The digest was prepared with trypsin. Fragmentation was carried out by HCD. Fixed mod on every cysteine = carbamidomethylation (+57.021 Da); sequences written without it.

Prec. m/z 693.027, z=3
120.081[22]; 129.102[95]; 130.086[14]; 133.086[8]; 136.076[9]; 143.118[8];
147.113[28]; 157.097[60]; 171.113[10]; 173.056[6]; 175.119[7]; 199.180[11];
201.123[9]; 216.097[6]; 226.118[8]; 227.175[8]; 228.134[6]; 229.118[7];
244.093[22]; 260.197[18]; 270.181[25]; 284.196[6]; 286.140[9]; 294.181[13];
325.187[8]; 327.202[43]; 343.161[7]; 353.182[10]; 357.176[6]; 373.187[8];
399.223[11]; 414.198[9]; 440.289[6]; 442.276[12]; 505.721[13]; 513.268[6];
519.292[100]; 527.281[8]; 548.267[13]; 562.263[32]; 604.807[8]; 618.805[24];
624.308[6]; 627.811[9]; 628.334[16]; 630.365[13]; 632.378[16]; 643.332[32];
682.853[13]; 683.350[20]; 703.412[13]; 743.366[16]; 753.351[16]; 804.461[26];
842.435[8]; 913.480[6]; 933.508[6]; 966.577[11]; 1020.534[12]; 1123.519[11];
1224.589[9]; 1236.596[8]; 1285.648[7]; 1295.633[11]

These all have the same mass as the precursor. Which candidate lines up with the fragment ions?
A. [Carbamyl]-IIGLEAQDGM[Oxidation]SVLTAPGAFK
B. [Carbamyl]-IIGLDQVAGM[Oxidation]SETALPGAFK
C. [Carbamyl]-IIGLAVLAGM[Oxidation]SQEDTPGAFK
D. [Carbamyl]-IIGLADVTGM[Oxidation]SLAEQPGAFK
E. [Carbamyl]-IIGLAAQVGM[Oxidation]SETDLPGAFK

B, namely [Carbamyl]-IIGLDQVAGM[Oxidation]SETALPGAFK.

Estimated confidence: 90%
Assignments:
120.081	imm(F)
129.102	a1
130.086	y1-17
143.118	IG-28 internal
147.113	y1
157.097	b1
171.113	IG internal
201.123	LD-28 internal
216.097	DQ-28 internal
226.118	PGA internal
228.134	QV internal
229.118	LD internal
244.093	DQ internal
270.181	b2
284.196	IGL internal
286.140	GLD internal
294.181	y2
327.202	b3
343.161	DQV internal
357.176	LDQ internal
373.187	PGAF internal
399.223	IGLD internal
414.198	GLDQ internal
440.289	b4
519.292	y5
632.378	y6
703.412	y7
804.461	y8
933.508	y9
1020.534	y10
1224.589	y12
1295.633	y13